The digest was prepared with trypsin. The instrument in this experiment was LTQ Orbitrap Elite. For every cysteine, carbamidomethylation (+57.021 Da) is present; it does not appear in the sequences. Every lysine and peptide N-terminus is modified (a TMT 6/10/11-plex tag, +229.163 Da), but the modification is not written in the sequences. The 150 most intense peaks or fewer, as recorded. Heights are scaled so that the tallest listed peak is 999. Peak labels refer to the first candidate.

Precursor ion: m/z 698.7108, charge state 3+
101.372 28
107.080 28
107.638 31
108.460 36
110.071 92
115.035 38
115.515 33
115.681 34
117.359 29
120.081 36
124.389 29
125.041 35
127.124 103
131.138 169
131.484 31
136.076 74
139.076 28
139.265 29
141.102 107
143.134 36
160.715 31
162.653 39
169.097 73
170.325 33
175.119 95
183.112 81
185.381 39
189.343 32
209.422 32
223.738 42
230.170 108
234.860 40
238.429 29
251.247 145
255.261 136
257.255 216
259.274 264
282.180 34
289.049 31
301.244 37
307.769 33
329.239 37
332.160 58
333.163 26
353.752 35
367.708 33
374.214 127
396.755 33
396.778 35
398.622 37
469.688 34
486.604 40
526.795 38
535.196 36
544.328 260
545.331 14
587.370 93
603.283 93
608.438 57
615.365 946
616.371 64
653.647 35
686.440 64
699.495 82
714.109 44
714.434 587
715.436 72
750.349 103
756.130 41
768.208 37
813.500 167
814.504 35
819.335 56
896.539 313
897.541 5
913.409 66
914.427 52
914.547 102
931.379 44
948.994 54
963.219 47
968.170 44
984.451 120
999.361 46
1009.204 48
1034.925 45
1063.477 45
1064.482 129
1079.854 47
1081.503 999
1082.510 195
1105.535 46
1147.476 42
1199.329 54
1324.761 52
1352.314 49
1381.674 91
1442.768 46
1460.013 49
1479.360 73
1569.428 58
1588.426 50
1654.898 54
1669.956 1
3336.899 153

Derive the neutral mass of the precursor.
It is 2093.111 Da, since (m/z − 1.00728) × 3 gives that value.

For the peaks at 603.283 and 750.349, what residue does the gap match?
Measured gap 147.066 versus residue mass 147.068: a match to phenylalanine (F).

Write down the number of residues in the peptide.
It has 17 residues.

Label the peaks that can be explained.
* 175.119 = y1 +R
* 374.214 = y3 +AQ
* 603.283 = y5 +ND
* 750.349 = y6 +F
* 913.409 = y7 +Y
* 984.451 = y8 +A
* 1081.503 = y9 +P
* 329.239 = b1 +V
* 544.328 = b3 +TN
* 615.365 = b4 +A
* 714.434 = b5 +V
* 813.500 = b6 +V
* 914.547 = b7 +T
* 1064.482 = y9-17
* 896.539 = b7-18
* 301.244 = a1
* 587.370 = a4
* 686.440 = a5
* 141.102 = PA-28 internal
* 169.097 = PA internal
* 332.160 = PAY internal
* 120.081 = F immonium
* 136.076 = Y immonium
* 230.170 = intact tag
* 127.124 = tag reporter
* 131.138 = tag reporter
* 333.163 = PAY internal+i
* 545.331 = b3+i
* 616.371 = b4+i
* 715.436 = b5+i
* 814.504 = b6+i
* 897.541 = b7-18+i
* 1082.510 = y9+i

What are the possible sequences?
{"VTNAVVTVPAYFNDAQR": 0.99}

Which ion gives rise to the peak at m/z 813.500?
The ion b6 accounts for m/z 813.500: the first 6 residues (VTNAVV), charge 1+.

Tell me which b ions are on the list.
b1, b3, b4, b5, b6 and b7.